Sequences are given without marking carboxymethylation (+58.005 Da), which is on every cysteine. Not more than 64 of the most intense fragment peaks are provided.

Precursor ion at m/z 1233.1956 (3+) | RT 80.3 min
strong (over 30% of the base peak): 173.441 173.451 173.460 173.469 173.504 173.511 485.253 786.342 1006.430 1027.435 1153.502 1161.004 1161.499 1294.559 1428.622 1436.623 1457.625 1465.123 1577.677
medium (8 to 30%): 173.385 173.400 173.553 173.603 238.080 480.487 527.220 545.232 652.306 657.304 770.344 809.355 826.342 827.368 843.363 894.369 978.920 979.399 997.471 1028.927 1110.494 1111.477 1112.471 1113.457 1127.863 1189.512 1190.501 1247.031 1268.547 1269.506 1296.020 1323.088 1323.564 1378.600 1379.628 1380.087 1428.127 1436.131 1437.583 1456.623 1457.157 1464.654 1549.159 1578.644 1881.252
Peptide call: GSQGSQGPAGP[+15.9949]P[+15.9949]GP[+15.9949]PGPP[+15.9949]GPP[+15.9949]GPSGGGYDFGYEGDFYR - 35%
Precursor neutral mass: 3696.565 Da
Peak annotations: [(485.253, "y3"), (527.220, "b6-H2O"), (545.232, "b6"), (657.304, "y5"), (770.344, "b9"), (786.342, "y6"), (809.355, "b10-H2O"), (827.368, "b10"), (978.920, "y18²⁺"), (1006.430, "y8"), (1027.435, "y19²⁺"), (1110.494, "b13"), (1112.471, "y21²⁺"), (1153.502, "y9"), (1161.004, "y22²⁺"), (1161.499, "y22²⁺+i"), (1189.512, "y23²⁺"), (1268.547, "y10"), (1294.559, "y25²⁺"), (1323.088, "y26²⁺"), (1436.131, "y28²⁺"), (1436.623, "y28²⁺+i"), (1456.623, "b17-H2O"), (1457.625, "b17-NH3"), (1464.654, "y29²⁺")]

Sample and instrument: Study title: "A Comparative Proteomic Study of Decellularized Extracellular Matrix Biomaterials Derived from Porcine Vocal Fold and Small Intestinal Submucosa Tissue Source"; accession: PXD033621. Derived from Sus scrofa. Conditions of this sample: material: small intestinal submucosa; treatment: decellularized (commercial). Proteolysis was carried out with trypsin. The peptides were measured on Orbitrap Fusion.